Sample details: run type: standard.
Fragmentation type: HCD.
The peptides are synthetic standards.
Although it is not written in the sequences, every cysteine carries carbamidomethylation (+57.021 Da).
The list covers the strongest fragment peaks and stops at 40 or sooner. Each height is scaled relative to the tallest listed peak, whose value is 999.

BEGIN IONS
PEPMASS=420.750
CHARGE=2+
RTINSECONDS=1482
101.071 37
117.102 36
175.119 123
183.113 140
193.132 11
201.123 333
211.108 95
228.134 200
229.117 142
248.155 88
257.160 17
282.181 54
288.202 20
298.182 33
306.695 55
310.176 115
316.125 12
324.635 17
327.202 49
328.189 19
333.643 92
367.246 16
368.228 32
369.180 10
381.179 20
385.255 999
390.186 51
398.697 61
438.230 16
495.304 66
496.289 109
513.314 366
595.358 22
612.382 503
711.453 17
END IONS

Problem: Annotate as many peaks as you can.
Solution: 101.071: Imm-Q, 175.119: y1, 201.123: a2, 211.108: b2-H2O, 228.134: internal-VQ, 229.117: b2, 257.160: y4++, 288.202: y2, 298.182: y5-NH3++, 306.695: y5++, 310.176: b3-H2O, 327.202: internal-VVQ, 328.189: b3, 367.246: y3-H2O, 368.228: y3-NH3, 385.255: y3, 438.230: b4-H2O, 495.304: y4-H2O, 496.289: y4-NH3, 513.314: y4, 595.358: y5-NH3, 612.382: y5, 711.453: y6

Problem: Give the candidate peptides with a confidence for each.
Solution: EVVQPLR (prob. 0.99)

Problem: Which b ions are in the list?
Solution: b2 and b3.

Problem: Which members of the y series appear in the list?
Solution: y1, y2, y3, y4, y5 and y6.